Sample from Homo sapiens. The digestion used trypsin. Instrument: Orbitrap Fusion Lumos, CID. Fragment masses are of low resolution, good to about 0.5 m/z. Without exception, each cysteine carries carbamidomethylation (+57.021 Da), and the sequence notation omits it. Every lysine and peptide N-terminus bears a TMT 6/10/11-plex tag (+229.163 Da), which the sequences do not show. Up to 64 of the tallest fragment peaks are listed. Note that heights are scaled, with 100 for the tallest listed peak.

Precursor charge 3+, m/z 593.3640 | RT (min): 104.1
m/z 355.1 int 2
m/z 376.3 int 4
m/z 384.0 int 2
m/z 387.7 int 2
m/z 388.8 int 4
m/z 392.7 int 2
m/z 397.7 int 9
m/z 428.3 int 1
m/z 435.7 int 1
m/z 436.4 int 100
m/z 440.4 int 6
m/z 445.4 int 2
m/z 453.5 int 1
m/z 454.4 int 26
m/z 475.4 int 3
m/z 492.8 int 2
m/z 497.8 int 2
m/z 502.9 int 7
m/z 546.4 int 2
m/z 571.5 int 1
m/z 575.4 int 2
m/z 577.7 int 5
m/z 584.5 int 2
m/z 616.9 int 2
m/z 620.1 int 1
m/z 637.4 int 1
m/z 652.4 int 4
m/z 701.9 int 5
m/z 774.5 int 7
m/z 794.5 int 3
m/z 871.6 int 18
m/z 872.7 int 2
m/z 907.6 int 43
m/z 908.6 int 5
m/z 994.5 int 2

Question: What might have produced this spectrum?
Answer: LHVSQIPPMAVK
Confidence: 99%
Close rivals: -

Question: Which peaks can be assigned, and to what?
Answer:
  436.4 y6^2
  907.6 b6
  454.4 b6^2
  871.6 y6
  397.7 b5^2
  502.9 b7^2
  774.5 y5
  701.9 b11^2
  908.6 b6 M+1
  376.3 y1
  652.4 b10^2
  475.4 y2
  794.5 b5
  872.7 y6 M+1
  546.4 y3
  492.8 y7^2
  387.7 y5^2

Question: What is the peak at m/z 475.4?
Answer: m/z 475.4 is labelled y2, which refers to the last 2 residues (VK), charge 1+.

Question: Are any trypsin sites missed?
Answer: No missed sites.

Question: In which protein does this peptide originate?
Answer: Pre-mRNA cleavage complex 2 protein Pcf11 (PCF11, O94913), residues 256 to 267.